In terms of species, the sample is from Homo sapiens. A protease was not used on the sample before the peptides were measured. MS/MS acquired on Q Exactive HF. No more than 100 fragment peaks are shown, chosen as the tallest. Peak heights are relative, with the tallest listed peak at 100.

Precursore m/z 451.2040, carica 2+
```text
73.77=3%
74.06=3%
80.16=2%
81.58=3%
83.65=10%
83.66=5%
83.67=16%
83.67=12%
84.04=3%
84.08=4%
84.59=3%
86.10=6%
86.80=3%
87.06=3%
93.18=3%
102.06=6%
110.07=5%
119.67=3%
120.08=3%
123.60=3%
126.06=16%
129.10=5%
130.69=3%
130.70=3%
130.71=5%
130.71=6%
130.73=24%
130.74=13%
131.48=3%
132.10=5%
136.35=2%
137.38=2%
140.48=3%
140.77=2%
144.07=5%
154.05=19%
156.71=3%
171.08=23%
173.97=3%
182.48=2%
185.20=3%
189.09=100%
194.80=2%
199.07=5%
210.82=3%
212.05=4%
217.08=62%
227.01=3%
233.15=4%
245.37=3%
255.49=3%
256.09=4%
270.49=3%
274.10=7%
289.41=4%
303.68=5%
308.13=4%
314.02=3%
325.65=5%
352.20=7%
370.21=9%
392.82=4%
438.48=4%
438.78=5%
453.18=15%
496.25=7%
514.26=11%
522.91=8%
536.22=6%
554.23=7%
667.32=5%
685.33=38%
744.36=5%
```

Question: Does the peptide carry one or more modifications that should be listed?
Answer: None.

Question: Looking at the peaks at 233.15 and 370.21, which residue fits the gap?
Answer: A difference of 137.06 is observed; it matches histidine (H), residue mass 137.06.

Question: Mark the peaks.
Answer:
74.06 → T immonium
84.04 → E-H2O immonium
86.10 → L/I immonium
87.06 → N immonium
102.06 → E immonium
110.07 → H immonium
132.10 → y1
189.09 → a2
199.07 → b2-H2O
217.08 → b2
233.15 → y2
256.09 → b3-H2O
274.10 → b3
352.20 → y3-H2O
370.21 → y3
496.25 → y5-H2O
514.26 → y5
667.32 → y7-H2O
685.33 → y7

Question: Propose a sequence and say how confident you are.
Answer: SEGNGSHTI
Confidence: firm, 99%

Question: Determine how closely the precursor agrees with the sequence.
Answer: With a calculated m/z of 451.2041, the error comes to -0.3 ppm.

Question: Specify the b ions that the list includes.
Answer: b2 and b3.

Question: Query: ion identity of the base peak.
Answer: You are looking at a2 at m/z 189.09, which corresponds to the first 2 residues (SE), charge 1+, minus CO.